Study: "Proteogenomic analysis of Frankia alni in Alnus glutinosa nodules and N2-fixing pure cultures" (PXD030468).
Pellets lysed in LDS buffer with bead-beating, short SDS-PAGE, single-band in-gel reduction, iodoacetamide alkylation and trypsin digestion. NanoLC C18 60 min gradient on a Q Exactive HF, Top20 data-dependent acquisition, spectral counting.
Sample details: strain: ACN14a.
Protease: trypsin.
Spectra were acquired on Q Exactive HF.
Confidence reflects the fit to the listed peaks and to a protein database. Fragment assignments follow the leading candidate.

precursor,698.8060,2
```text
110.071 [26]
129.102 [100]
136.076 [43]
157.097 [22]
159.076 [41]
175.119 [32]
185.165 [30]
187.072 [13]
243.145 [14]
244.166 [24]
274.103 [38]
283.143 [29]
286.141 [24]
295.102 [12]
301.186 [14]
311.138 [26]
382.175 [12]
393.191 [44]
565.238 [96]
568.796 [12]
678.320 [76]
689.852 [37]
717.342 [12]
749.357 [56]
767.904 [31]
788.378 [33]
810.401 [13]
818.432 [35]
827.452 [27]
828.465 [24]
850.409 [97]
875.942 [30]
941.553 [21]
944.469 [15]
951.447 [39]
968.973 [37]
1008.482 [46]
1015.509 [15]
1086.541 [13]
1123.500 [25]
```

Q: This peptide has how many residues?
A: 14 residues long.

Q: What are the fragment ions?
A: 175.119 y1+ | 393.191 y3+ | 565.238 y5+ | 678.320 y6+ | 749.357 y7+ | 850.409 y8+ | 951.447 y9+ | 1008.482 y10+ | 1123.500 y11+ | 159.076 b2+ | 274.103 b3+ | 286.141 int. LGD

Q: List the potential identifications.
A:
1. TGDDGTTALGDMSR [0.99]

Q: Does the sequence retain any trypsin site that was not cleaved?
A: No missed sites.

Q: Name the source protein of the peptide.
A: Corrinoid adenosyltransferase (FRAAL5927, Q0RDB8), residues 12 to 25.

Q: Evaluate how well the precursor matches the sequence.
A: The computed m/z is 698.8041; the error is therefore +2.7 ppm.

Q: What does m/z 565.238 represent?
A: The annotation at m/z 565.238 is y5+, which stands for the last 5 residues (GDMSR), charge 1+.